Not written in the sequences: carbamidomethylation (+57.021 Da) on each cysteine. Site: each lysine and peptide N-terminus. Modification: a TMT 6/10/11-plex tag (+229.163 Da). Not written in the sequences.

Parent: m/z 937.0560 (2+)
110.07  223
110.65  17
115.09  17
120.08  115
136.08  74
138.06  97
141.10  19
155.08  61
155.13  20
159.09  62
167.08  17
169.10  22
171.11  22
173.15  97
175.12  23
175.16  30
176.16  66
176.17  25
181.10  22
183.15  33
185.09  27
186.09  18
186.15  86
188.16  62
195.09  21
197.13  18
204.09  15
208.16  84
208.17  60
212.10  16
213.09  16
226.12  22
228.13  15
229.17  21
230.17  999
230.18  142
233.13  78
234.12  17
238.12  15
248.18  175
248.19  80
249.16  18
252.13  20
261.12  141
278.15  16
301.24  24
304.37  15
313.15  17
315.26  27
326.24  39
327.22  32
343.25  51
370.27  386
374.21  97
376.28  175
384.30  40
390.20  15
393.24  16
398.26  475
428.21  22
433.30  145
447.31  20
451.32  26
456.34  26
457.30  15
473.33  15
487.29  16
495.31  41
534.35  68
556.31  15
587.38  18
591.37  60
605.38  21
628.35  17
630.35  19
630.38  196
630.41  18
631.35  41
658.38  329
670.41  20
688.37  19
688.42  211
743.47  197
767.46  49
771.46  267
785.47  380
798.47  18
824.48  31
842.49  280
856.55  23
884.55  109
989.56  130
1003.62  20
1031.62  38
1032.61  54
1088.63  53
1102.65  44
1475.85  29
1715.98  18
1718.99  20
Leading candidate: PAPYIIFGPPGTGK
Probability: 99%
Close rivals: none
Elemental formula: C85[13C]8H143N17[15N]2O21
Theoretical neutral mass: 1872.0915 Da
From protein: Helicase MOV-10 (MOV10, Q9HCE1)
Protein positions: 517-530
Stretches of unproven order: none
Marked peaks: 120.08 F immonium | 136.08 Y immonium | 141.10 AP-CO internal | 155.08 GP internal | 169.10 AP internal | 230.17 cleaved tag | 233.13 PY-CO internal | 252.13 GPP internal | 261.12 PY internal | 313.15 PGTG internal | 327.22 b1 | 370.27 a2 | 374.21 PYI internal | 376.28 y1 | 398.26 b2 | 433.30 y2 | 487.29 PYII internal | 495.31 b3 | 534.35 y3 | 591.37 y4 | 630.38 a4 | 658.38 b4 | 670.41 y5-H2O | 688.42 y5 | 743.47 a5 | 767.46 y6-H2O | 771.46 b5 | 785.47 y6 | 824.48 y7-H2O | 842.49 y7 | 856.55 a6 | 884.55 b6 | 989.56 y8 | 1003.62 a7 | 1031.62 b7 | 1088.63 b8 | 1102.65 y9 | 1475.85 y12

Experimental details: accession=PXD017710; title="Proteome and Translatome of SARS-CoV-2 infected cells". Taxon: Homo sapiens. Experimental condition: run type: fraction series; material: cells; fraction: 8. Protease for the digest: trypsin. Instrument: Q Exactive HF (fragmentation by HCD).